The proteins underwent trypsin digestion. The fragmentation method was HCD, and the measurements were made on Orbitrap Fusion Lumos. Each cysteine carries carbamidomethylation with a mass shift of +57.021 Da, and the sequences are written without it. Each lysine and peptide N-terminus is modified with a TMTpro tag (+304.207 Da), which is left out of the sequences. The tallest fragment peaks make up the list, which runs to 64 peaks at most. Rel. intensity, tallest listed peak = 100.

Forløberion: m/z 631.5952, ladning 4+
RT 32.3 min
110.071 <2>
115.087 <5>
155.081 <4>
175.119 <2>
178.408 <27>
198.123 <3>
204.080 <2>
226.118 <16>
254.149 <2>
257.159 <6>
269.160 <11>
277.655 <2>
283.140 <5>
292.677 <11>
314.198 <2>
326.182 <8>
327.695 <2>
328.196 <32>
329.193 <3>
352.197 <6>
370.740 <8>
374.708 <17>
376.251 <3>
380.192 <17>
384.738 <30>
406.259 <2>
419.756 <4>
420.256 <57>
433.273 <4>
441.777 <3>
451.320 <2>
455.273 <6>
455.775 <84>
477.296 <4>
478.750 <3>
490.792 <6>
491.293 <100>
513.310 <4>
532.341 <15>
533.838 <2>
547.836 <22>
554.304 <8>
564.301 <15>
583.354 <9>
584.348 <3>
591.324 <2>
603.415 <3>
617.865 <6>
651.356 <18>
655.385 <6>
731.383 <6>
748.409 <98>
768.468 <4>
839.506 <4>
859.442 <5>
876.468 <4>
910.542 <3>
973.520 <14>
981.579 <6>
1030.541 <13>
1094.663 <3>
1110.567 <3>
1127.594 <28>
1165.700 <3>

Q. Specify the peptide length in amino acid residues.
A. 23 amino acid residues.

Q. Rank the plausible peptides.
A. AHAALAAALACAPGPQPPPQGPR
Confidence in the match: 99%

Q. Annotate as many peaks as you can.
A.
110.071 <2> imm. H
115.087 <5> ?
155.081 <4> internal-PG
175.119 <2> y1+
178.408 <27> ?
198.123 <3> internal-PQ-CO
204.080 <2> ?
226.118 <16> internal-PQ
254.149 <2> ?
257.159 <6> b2++
269.160 <11> ?
277.655 <2> y5++
283.140 <5> internal-GPQ
292.677 <11> b3++
314.198 <2> ?
326.182 <8> y6++
327.695 <2> ?
328.196 <32> b4++
329.193 <3> y3+
352.197 <6> ?
370.740 <8> ?
374.708 <17> y7++
376.251 <3> b1+
380.192 <17> internal-PGPQ
384.738 <30> b5++
406.259 <2> ?
419.756 <4> ?
420.256 <57> b6++
433.273 <4> ?
441.777 <3> ?
451.320 <2> ?
455.273 <6> ?
455.775 <84> b7++
477.296 <4> ?
478.750 <3> y9-NH3++
490.792 <6> ?
491.293 <100> b8++
513.310 <4> b2+
532.341 <15> ?
533.838 <2> ?
547.836 <22> b9++
554.304 <8> y5+
564.301 <15> y11++
583.354 <9> b10++
584.348 <3> b3+
591.324 <2> ?
603.415 <3> ?
617.865 <6> ?
651.356 <18> y6+
655.385 <6> b4+
731.383 <6> y7-NH3+
748.409 <98> y7+
768.468 <4> b5+
839.506 <4> b6+
859.442 <5> y8-NH3+
876.468 <4> y8+
910.542 <3> b7+
973.520 <14> y9+
981.579 <6> b8+
1030.541 <13> y10+
1094.663 <3> b9+
1110.567 <3> y11-NH3+
1127.594 <28> y11+
1165.700 <3> b10+